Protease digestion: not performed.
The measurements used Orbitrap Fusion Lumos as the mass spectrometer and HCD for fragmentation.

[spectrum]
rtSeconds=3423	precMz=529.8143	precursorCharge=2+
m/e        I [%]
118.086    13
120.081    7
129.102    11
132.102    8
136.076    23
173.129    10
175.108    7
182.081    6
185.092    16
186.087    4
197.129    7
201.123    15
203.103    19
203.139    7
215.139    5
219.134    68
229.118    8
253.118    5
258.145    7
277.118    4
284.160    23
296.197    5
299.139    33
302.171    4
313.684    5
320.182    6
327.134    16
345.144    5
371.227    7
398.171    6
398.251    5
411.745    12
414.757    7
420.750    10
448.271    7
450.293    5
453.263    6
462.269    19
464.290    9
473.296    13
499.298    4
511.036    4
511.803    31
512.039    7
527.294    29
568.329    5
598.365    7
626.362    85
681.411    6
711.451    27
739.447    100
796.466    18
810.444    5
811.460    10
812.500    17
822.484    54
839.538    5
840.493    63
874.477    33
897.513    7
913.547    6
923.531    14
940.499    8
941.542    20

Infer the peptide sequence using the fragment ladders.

The precursor at m/z 529.8143, charge 2+, has a neutral mass of 1057.614 Da.

Starting from water plus a proton (19.018), the y series reads from the C-terminus:
y1 118.086: +99.068 = V
y2 219.134: +101.048 = T
y3 320.182: +101.048 = T
Beyond the last y ion, up to the whole peptide (MH+): 738.44 = a gap, left open

The b series goes from the N-terminus, and its starting value is a proton (1.007):
b? 398.251: +397.244 = a gap, left open
b? 527.294: +129.043 = E
b? 626.362: +99.068 = V
b? 739.447: +113.085 = L/I
b? 840.493: +101.046 = T
b? 941.542: +101.049 = T
Step from the final b ion to the whole peptide (MH+ - H2O): 99.07 = V

The steps fix <gap 397.244>EVLTTV, where a mass stands for residues that they leave open. Read L as L or I.

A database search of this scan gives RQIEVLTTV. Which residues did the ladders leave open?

397.244 = RQI (calculated 397.244)
Its calculated mass is 1057.613 Da, and the precursor gives 1057.614.

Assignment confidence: almost certain, 99%
Assignments: 118.086 [y1], 219.134 [y2], 320.182 [y3], 398.251 [b3], 527.294 [b4], 626.362 [b5], 313.684 [b5^2+], 739.447 [b6], 840.493 [b7], 420.750 [b7^2+], 941.542 [b8], 201.123 [y2-H2O], 302.171 [y3-H2O], 822.484 [b7-H2O], 411.745 [b7-H2O^2+], 923.531 [b8-H2O], 462.269 [b8-H2O^2+], 499.298 [a4], 598.365 [a5], 711.451 [a6], 812.500 [a7], 913.547 [a8], 175.108 [int(TT-CO)], 185.092 [int(TT-H2O)], 197.129 [int(LT-H2O)], 203.103 [int(TT)], 215.139 [int(LT)], 229.118 [int(EV)]